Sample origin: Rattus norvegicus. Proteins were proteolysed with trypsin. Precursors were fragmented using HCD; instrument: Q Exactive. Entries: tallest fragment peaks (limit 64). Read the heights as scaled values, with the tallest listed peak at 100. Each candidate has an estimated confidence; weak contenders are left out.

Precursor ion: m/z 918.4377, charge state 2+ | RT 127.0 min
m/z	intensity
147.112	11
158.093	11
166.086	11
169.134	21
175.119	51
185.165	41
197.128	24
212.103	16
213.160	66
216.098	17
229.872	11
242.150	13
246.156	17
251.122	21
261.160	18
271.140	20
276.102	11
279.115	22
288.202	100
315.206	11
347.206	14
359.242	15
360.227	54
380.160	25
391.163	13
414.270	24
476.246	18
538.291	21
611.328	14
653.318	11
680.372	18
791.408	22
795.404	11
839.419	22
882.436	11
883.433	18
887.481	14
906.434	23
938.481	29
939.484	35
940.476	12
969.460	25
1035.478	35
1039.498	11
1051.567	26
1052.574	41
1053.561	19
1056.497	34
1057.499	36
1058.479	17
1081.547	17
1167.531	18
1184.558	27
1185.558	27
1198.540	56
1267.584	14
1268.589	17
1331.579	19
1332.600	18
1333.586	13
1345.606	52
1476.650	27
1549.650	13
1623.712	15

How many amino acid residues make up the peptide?
Residue count: 14.

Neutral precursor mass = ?
1834.861 Da, from (m/z − 1.00728) × 2.

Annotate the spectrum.
m/z 175.119: y1
m/z 288.202: y2
m/z 791.408: y6
m/z 906.434: y7
m/z 1035.478: y8
m/z 1198.540: y9
m/z 1345.606: y10
m/z 1476.650: y11
m/z 1623.712: y12
m/z 213.160: b2
m/z 360.227: b3
m/z 158.093: y1-17
m/z 185.165: a2

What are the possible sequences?
1. VLFMFYEDMKEDIR (prob. 99%)

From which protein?
Sulfotransferase 1E1 (Sult1e1, P52844), residues 188 to 201 (other genes whose proteins hold it: 1).

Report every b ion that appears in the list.
b2 and b3.

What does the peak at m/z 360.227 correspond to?
m/z 360.227 is labelled b3, which refers to the first 3 residues (VLF), charge 1+.